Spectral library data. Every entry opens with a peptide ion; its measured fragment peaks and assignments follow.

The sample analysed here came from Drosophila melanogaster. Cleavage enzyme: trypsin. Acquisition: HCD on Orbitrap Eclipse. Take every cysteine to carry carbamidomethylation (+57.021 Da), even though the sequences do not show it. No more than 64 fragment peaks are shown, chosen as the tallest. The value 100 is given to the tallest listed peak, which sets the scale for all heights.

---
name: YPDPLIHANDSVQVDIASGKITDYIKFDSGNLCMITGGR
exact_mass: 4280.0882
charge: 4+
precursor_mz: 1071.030
peakList:
  - [213.087, 17, "int PD"]
  - [228.134, 10, "int VQ"]
  - [289.162, 22, "y3"]
  - [343.160, 18, "int QVD"]
  - [376.150, 30, "b3"]
  - [390.210, 34, "y4"]
  - [423.224, 10, "int PDPL"]
  - [503.294, 16, "y5"]
  - [558.291, 10]
  - [612.287, 27, "b11++"]
  - [634.333, 12, "y6"]
  - [644.318, 16]
  - [670.334, 12]
  - [671.375, 11, "a6"]
  - [699.367, 23, "b6"]
  - [725.852, 24, "b13++"]
  - [726.352, 28, "b13++ isotope"]
  - [761.388, 10]
  - [765.375, 10]
  - [778.372, 26, "y14++"]
  - [794.363, 48, "y7"]
  - [832.898, 46, "b15++"]
  - [836.422, 23, "b7"]
  - [907.452, 33]
  - [916.945, 11]
  - [949.494, 11]
  - [950.507, 11]
  - [977.739, 11]
  - [1021.492, 18]
  - [1024.480, 17, "y18++"]
  - [1030.758, 10]
  - [1075.553, 10]
  - [1078.510, 34, "y10"]
  - [1081.024, 12, "y19++"]
  - [1081.511, 11]
  - [1125.885, 11]
  - [1136.535, 17, "b10"]
  - [1165.542, 85, "y11"]
  - [1173.578, 16, "y21++"]
  - [1174.599, 10]
  - [1194.912, 14, "y33+++"]
  - [1217.094, 33, "y22++"]
  - [1223.575, 11, "b11"]
  - [1225.613, 10, "b23++"]
  - [1252.615, 38, "y23++"]
  - [1280.568, 69, "y12"]
  - [1302.643, 10, "y36+++"]
  - [1304.619, 15, "b12-H2O"]
  - [1309.148, 15, "y24++"]
  - [1309.657, 28, "y24++ isotope"]
  - [1322.634, 34, "b12"]
  - [1363.689, 11, "b25++"]
  - [1366.669, 31, "y25++"]
  - [1416.205, 28, "y26++"]
  - [1427.638, 100, "y13"]
  - [1450.691, 13, "b13"]
  - [1480.734, 12]
  - [1549.764, 15, "b14"]
  - [1555.730, 53, "y14"]
  - [1631.793, 10]
  - [1664.788, 17, "b15"]
  - [1668.829, 14, "y15"]
  - [1831.885, 23, "y16"]
  - [1848.911, 14, "b17"]
Est. probability: 95%

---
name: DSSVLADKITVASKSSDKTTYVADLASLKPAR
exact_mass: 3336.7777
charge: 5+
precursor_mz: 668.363
peakList:
  - [159.113, 23, "int SV-CO"]
  - [173.129, 25, "int TV-CO"]
  - [175.071, 53, "a2"]
  - [175.119, 20, "y1"]
  - [185.056, 19, "b2-H2O"]
  - [187.108, 16, "int SV"]
  - [201.124, 17, "int TV"]
  - [203.066, 27, "b2"]
  - [226.119, 16]
  - [244.129, 21, "int DK"]
  - [254.077, 40]
  - [272.088, 94, "b3-H2O"]
  - [290.099, 25, "b3"]
  - [300.156, 15, "int LAD"]
  - [336.214, 22, "y6++"]
  - [343.209, 86, "y3"]
  - [371.157, 51, "b4-H2O"]
  - [371.733, 16, "y7++"]
  - [389.167, 19, "b4"]
  - [428.249, 15, "int LADK"]
  - [428.275, 29, "y8++"]
  - [471.304, 55, "y4"]
  - [485.788, 16, "y9++"]
  - [521.307, 46, "y10++"]
  - [570.841, 41, "y11++"]
  - [584.388, 33, "y5"]
  - [641.678, 22, "y18+++"]
  - [652.372, 37, "y12++"]
  - [663.874, 15]
  - [671.420, 100, "y6"]
  - [684.375, 15, "y19+++"]
  - [692.380, 15]
  - [702.896, 32, "y13++"]
  - [709.891, 27]
  - [710.141, 40]
  - [710.393, 42]
  - [713.387, 20, "y20+++"]
  - [733.910, 21]
  - [734.161, 17]
  - [737.066, 25, "y21+++"]
  - [738.162, 62]
  - [738.412, 84]
  - [738.663, 100]
  - [742.457, 94, "y7"]
  - [753.419, 22, "y14++"]
  - [753.921, 23, "y14++ isotope"]
  - [763.179, 19]
  - [763.430, 21]
  - [770.087, 17, "y22+++"]
  - [780.061, 20]
  - [784.687, 24]
  - [784.938, 39]
  - [785.188, 36]
  - [803.770, 34, "y23+++"]
  - [841.465, 26, "y24+++"]
  - [855.541, 27, "y8"]
  - [929.492, 15, "b9"]
  - [962.013, 21, "y18++"]
  - [970.567, 39, "y9"]
  - [1012.531, 15, "b10-H2O"]
  - [1030.541, 19, "b10"]
  - [1041.604, 67, "y10"]
  - [1048.552, 17]
  - [1140.671, 18, "y11"]
Est. probability: 99%